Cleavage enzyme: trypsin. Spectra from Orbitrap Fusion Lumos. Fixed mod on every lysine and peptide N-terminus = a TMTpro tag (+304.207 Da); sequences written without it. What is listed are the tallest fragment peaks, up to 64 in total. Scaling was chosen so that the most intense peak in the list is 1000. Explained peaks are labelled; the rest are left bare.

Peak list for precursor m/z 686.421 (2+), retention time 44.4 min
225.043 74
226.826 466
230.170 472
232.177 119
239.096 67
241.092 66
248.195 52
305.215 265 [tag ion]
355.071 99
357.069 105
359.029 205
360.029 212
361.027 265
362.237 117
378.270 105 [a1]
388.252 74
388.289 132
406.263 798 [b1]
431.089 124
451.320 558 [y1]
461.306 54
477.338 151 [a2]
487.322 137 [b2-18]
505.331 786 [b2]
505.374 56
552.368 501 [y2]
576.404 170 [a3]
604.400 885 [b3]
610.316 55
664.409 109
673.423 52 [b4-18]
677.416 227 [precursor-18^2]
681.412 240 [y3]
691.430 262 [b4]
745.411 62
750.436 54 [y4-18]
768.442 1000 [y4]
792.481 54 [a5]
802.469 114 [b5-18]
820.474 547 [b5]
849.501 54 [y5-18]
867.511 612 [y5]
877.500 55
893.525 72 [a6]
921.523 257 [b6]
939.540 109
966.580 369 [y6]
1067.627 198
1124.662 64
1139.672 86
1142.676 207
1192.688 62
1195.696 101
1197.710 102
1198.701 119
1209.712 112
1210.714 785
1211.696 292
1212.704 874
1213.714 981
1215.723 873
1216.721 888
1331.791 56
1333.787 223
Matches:
1) TVVSETK, 0.99
PTMs: only the fixed ones
Monoisotopic mass: 1370.8266 Da
Bond coverage: 6 of 6
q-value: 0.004
Neutral mass: 1370.827 Da